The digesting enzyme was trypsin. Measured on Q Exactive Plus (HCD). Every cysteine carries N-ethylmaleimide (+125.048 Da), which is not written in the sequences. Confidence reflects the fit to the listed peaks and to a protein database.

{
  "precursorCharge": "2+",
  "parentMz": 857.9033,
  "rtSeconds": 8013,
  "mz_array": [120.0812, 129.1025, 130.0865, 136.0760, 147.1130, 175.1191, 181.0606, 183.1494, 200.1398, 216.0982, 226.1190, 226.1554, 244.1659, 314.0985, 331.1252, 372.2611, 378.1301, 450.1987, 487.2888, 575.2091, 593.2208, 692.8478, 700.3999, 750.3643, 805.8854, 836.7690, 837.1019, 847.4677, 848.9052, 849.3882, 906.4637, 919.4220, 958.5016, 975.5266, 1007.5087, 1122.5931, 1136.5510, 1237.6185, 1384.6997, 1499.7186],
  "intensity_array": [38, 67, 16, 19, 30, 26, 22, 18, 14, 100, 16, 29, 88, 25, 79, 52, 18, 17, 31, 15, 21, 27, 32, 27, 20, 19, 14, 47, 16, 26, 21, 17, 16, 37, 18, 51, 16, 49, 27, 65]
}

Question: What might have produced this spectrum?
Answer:
- SQDFDFQFNVDKPK: very high, 99%

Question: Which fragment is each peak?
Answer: b2+ = 216.0982, y2+ = 244.1659, b3+ = 331.1252, y1-H2O+ = 129.1025, y12+ = 1499.7186, y3+ = 372.2611, y9+ = 1122.5931, y10+ = 1237.6185, y7+ = 847.4677, Imm-F = 120.0812, y8+ = 975.5266, y6+ = 700.3999, y4+ = 487.2888, y1+ = 147.1130, y2-H2O+ = 226.1554, y11++ = 692.8478, y12++ = 750.3643, y11+ = 1384.6997, p-NH3++ = 849.3882, b3-NH3+ = 314.0985, b5+ = 593.2208, y13-NH3++ = 805.8854, int DFD = 378.1301, y8-NH3+ = 958.5016, p-H2O++ = 848.9052, y1-NH3+ = 130.0865, b5-H2O+ = 575.2091

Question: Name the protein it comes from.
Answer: Probable ATP-dependent RNA helicase CG8611 (CG8611, Q86B47), residues 34 to 47 (not unique: other genes encoding it, 2).